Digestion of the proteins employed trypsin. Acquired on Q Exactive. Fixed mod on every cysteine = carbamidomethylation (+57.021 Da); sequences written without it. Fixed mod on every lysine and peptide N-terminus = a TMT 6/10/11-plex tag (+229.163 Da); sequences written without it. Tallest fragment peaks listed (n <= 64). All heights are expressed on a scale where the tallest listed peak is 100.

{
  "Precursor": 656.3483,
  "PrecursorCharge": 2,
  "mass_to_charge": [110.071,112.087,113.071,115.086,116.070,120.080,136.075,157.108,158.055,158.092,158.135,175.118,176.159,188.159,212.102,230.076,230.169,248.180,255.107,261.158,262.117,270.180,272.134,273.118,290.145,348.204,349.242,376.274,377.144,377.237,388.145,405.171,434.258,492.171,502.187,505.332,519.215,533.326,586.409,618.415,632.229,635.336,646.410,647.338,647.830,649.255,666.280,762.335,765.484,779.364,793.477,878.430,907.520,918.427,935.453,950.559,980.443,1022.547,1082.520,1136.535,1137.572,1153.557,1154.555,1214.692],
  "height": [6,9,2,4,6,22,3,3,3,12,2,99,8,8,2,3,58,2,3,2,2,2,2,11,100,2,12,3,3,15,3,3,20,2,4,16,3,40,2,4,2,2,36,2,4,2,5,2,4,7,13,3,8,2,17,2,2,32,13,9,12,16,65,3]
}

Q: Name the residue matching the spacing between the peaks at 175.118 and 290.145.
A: The two peaks differ by 115.027; this matches aspartate (D), residue mass 115.027.

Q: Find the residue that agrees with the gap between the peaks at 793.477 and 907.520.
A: A gap of 114.043 fits asparagine (N), residue mass 114.043.

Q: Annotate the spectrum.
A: y1 +R 175.118, y2 +D 290.145, y3 +D 405.171, y4 +N 519.215, y5 +F 666.280, y6 +L 779.364, y7 +V 878.430, y8 +G 935.453, b1 +F 377.237, b2 +G 434.258, b3 +V 533.326, b4 +L 646.410, b5 +F 793.477, b6 +N 907.520, b7 +D 1022.547, b8 +D 1137.572, y1-H2O 157.108, y1-NH3 158.092, y2-H2O 272.134, y2-NH3 273.118, y3-NH3 388.145, y4-NH3 502.187, y5-NH3 649.255, y6-NH3 762.335, y8-NH3 918.427, a1 349.242, a3 505.332, a4 618.415, a5 765.484, p-H2O++ 647.338, p-NH3++ 647.830, int. ND 230.076, int. LF 261.158, int. FN 262.117, int. GVL 270.180, int. FND 377.144, int. FNDD 492.171, imm R-NH3 112.087, imm F 120.080, whole tag 230.169

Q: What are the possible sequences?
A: {"FGVLFNDDR": "99%"}